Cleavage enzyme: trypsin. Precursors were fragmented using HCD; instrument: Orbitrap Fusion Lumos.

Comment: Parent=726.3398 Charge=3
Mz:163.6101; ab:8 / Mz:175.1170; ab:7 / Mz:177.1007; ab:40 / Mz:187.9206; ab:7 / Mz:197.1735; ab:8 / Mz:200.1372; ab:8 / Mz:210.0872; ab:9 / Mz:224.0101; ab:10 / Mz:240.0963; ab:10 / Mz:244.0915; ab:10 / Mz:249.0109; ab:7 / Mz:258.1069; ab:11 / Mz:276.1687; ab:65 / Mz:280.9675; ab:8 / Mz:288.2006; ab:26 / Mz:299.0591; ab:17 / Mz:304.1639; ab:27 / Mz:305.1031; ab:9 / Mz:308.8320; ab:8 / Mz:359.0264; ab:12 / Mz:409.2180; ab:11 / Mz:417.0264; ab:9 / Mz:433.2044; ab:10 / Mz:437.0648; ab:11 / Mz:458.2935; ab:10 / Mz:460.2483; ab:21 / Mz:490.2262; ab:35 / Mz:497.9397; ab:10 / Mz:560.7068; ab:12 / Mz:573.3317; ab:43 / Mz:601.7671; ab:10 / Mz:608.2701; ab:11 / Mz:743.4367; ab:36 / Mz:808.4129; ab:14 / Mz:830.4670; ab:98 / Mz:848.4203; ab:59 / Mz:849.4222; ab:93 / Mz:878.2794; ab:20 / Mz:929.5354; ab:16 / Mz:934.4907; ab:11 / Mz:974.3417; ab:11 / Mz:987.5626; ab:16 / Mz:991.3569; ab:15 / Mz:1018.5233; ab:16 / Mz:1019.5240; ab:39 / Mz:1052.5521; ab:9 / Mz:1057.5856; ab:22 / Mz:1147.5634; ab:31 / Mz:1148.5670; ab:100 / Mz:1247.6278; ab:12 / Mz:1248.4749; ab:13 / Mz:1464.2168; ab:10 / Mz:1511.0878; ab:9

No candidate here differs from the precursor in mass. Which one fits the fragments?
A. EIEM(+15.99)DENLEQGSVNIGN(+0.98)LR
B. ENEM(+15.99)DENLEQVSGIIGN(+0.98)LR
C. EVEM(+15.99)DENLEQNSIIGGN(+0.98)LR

Option: B; peptide: ENEM(+15.99)DENLEQVSGIIGN(+0.98)LR. b and y ions matched in the spectrum: 4 for A, 11 for B and 5 for C.

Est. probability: 98%
Peak annotations: y1+ at 175.12 | b2+ at 244.09 | y2+ at 288.20 | y4+ at 460.25 | y5+ at 573.33 | y7+ at 743.44 | y8+ at 830.47 | b7+ at 878.28 | y9+ at 929.54 | b8-NH3+ at 974.34 | b8+ at 991.36 | y10+ at 1057.59